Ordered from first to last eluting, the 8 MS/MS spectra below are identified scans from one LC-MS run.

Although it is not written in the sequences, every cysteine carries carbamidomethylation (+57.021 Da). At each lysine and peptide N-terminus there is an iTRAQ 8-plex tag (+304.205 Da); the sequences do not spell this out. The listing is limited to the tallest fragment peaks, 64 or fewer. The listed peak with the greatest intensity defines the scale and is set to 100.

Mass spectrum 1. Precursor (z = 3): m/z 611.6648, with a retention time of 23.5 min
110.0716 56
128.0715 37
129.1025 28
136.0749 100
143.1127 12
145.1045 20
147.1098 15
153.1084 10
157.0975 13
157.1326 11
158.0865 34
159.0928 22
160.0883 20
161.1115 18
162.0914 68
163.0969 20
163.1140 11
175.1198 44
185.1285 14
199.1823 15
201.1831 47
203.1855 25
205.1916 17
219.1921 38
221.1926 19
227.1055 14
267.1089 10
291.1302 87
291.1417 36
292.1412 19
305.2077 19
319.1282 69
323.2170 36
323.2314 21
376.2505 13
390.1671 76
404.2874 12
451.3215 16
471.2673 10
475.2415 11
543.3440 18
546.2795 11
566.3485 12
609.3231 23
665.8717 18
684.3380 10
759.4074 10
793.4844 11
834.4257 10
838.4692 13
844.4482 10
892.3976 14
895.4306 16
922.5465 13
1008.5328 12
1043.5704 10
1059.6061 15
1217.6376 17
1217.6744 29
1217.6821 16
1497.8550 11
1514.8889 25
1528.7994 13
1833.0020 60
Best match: VRPGQVCSVAGWGR
Match confidence: highly likely, 90%
Explained intensity: 7% | Residues whose order the peaks leave open: R2-V6, C7-V9, G11-G13
Interpreted peaks:
y1+	175.1198
y4+	475.2415
y5+	546.2795
y8+	892.3976
b1+	404.2874
Imm-W	159.0928

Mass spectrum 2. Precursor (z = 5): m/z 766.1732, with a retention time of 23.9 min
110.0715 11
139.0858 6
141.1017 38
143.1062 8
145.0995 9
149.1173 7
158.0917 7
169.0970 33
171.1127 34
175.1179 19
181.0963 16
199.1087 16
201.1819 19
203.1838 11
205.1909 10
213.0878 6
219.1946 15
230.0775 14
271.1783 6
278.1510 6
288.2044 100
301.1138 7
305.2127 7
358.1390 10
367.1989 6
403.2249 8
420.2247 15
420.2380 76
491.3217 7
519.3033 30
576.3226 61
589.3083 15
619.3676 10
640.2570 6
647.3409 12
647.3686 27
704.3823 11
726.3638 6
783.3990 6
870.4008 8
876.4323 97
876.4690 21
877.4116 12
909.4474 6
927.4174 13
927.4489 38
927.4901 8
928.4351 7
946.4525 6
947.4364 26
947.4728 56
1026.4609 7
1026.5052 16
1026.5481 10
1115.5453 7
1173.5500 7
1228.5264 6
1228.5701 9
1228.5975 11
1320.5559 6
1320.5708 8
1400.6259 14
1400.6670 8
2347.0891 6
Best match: DVGAGGDAPAPTPAPDKGEDGDSDVGSGHWDLR
Match confidence: almost certain, 99%
Explained intensity: 74% | Taxon: Felis catus | Residues whose order the peaks leave open: G6-D7, P11-A14, P15-D20, G21-D22, S23-D24, G26-S27
Interpreted peaks:
y1+	175.1179
y2+	288.2044
y3+	403.2249
y4+	589.3083
y5+	726.3638
y6+	783.3990
y8+	927.4489
y9+	1026.5052
y11+	1228.5701
y13+	1400.6259
y19++	1173.5500
y24+++	928.4351
b1+	420.2380
b2+	519.3033
b3+	576.3226
b4+	647.3686
b5+	704.3823
b7+	876.4323
b8+	947.4728
b10+	1115.5453
y1-NH3+	158.0917
y2-NH3+	271.1783
y8-H2O+	909.4474
a2+	491.3217
a4+	619.3676
internal AP-CO	141.1017
internal AP	169.0970
internal PT-CO	171.1127
internal PT-H2O	181.0963
internal PT	199.1087
internal PD	213.0878
internal GGD	230.0775
internal AGGD	301.1138
internal PAPT	367.1989
Imm-H	110.0715
cleaved tag	305.2127

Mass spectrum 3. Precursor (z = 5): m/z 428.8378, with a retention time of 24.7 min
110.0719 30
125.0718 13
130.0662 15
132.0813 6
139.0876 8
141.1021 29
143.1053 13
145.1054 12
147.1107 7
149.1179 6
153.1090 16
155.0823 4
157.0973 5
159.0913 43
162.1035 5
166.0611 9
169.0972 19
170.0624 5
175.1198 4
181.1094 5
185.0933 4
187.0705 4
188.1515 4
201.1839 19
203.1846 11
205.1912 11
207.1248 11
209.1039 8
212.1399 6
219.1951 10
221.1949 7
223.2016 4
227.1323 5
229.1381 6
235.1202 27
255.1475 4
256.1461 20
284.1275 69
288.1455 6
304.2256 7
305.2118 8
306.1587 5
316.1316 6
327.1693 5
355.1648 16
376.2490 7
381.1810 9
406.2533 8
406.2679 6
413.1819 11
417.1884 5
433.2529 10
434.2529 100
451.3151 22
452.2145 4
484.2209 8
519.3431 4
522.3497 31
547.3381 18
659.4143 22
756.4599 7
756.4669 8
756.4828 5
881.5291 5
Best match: EIPADAPWEAPHAK
Match confidence: highly likely, 90%
Explained intensity: 38% | Taxon: Felis catus | Residues whose order the peaks leave open: P3-A10
Interpreted peaks:
y1+	451.3151
y2+	522.3497
y3+	659.4143
y4+	756.4669
b1+	434.2529
b2+	547.3381
a1+	406.2533
a2+	519.3431
internal PWE	413.1819
internal PADAP	452.2145
internal APWE	484.2209
Imm-H	110.0719
Imm-W	159.0913
cleaved tag	305.2118

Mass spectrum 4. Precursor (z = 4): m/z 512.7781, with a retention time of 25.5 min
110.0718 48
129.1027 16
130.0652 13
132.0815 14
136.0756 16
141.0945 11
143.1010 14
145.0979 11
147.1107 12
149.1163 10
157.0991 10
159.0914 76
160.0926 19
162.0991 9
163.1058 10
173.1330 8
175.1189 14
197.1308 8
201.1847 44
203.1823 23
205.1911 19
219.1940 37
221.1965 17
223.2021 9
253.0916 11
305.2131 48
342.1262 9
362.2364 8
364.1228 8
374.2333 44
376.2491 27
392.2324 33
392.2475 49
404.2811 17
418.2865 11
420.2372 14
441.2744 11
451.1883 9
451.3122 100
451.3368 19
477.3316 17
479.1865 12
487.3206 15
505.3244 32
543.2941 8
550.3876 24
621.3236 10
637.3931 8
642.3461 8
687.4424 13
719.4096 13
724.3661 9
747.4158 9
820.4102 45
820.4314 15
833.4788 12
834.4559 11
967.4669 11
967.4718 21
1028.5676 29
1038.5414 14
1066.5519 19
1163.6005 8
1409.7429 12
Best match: DREDFVPFTGEK
Match confidence: almost certain, 99%
Explained intensity: 25% | Taxon: Felis catus | Residues whose order the peaks leave open: R2-D4, F8-T9, G10-E11
Interpreted peaks:
y1+	451.3122
y3+	637.3931
b1+	420.2372
b4+	820.4102
b5+	967.4718
b6+	1066.5519
b7+	1163.6005
a1+	392.2475
cleaved tag	305.2131

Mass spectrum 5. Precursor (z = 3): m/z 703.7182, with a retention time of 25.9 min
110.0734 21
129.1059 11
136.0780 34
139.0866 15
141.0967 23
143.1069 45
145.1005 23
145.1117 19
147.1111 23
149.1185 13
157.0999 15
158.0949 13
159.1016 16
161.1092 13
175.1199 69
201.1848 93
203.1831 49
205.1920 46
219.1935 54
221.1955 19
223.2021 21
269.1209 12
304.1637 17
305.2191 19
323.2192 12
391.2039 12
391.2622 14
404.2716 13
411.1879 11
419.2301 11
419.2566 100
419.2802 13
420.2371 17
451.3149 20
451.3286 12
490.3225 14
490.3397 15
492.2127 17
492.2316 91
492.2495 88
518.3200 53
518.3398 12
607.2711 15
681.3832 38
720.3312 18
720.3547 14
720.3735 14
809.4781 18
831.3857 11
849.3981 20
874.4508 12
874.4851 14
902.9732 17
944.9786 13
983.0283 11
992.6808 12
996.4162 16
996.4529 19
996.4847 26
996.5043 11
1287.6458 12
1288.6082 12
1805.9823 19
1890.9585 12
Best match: NVYKFELDTSER
Match confidence: almost certain, 99%
Explained intensity: 34% | Taxon: Felis catus | Residues whose order the peaks leave open: T9-S10
Interpreted peaks:
y1+	175.1199
y2+	304.1637
y4+	492.2495
y5+	607.2711
y6+	720.3547
y7+	849.3981
y8+	996.4529
b1+	419.2566
b2+	518.3200
b3+	681.3832
b10+	1805.9823
y1-NH3+	158.0949
y7-H2O+	831.3857
a1+	391.2622
a2+	490.3225
Imm-Y	136.0780

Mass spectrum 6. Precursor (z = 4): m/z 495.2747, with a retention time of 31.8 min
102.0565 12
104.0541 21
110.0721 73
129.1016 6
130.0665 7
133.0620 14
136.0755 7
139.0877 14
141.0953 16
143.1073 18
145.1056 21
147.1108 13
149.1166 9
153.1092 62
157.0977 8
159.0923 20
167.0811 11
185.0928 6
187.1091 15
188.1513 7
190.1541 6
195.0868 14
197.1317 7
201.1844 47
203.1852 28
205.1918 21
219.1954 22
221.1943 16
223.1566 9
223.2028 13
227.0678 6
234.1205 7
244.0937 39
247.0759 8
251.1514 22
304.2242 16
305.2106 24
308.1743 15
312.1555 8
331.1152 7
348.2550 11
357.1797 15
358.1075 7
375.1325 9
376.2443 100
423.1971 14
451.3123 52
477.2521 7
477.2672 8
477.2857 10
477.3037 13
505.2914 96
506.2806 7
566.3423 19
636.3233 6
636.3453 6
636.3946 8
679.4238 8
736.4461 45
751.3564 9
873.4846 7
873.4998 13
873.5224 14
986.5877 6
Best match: AEMDQILHGLDK
Match confidence: almost certain, 99%
Explained intensity: 44% | Taxon: Felis catus | Residues whose order the peaks leave open: Q5-I6
Interpreted peaks:
y1+	451.3123
y2+	566.3423
y3+	679.4238
y4+	736.4461
y5+	873.4998
y6+	986.5877
b1+	376.2443
b2+	505.2914
b3+	636.3233
b4+	751.3564
a1+	348.2550
a2+	477.3037
internal MDQ	375.1325
internal HGLD	423.1971
Imm-M	104.0541
Imm-H	110.0721
cleaved tag	305.2106

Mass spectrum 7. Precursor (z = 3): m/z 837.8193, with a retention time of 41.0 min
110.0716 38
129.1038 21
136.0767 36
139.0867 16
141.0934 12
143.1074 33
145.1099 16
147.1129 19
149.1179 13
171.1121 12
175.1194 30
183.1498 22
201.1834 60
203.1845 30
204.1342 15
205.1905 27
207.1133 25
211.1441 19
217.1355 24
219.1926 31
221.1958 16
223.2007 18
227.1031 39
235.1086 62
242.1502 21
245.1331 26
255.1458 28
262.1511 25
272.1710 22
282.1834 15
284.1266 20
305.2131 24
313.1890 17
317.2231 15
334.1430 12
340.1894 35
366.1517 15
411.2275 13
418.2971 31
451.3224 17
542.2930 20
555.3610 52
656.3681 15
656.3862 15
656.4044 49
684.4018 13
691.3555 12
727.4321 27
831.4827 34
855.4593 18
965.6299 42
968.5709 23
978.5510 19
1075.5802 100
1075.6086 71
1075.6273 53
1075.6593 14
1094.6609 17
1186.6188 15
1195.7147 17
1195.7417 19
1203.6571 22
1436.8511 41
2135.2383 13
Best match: LKDETLQPFFEGLLPR
Match confidence: almost certain, 99%
Explained intensity: 30% | Taxon: Felis catus | Residues whose order the peaks leave open: K2-D3, G12-L14
Interpreted peaks:
y1+	175.1194
y2+	272.1710
y5+	555.3610
y6+	684.4018
y7+	831.4827
y8+	978.5510
y9+	1075.5802
y10+	1203.6571
b1+	418.2971
b3+	965.6299
b4+	1094.6609
b5+	1195.7147
b7+	1436.8511
y2-NH3+	255.1458
y10-NH3+	1186.6188
cleaved tag	305.2131

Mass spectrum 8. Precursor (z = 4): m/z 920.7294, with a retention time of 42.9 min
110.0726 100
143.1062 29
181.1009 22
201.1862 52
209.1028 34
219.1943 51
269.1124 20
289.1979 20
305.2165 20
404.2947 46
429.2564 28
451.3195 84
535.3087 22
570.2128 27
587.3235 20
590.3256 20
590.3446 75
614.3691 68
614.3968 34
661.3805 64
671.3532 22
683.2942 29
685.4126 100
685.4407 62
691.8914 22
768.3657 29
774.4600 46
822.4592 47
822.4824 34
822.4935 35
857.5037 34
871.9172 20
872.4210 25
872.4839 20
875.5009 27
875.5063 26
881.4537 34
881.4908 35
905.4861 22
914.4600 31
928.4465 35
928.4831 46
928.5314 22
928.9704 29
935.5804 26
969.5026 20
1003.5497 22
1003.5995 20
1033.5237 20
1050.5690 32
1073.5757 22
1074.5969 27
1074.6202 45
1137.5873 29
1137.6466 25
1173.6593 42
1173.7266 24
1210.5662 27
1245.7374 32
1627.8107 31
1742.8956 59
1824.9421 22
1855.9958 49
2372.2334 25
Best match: VADALTQAVAHMDDLPTAM[Oxidation]SALSDLHAYK
Match confidence: highly likely, 90%
Explained intensity: 38% | Residues whose order the peaks leave open: V1-D3, Q7-A8, A10-D13, P16-S23, D24-L25, A27-Y28
Interpreted peaks:
y1+	451.3195
y3+	685.4126
y4+	822.4824
y6+	1050.5690
y14+	1824.9421
y15++	969.5026
b3+	590.3446
b4+	661.3805
b5+	774.4600
b6+	875.5063
b8+	1074.6202
b9+	1173.6593
b13+	1627.8107
b14+	1742.8956
b15++	928.4831
b6-H2O+	857.5037
Imm-H	110.0726

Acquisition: Species sampled: Felis catus. Experimental condition: time: 7 days post-infection. Digestion: trypsin. The instrument in this experiment was TripleTOF 5600.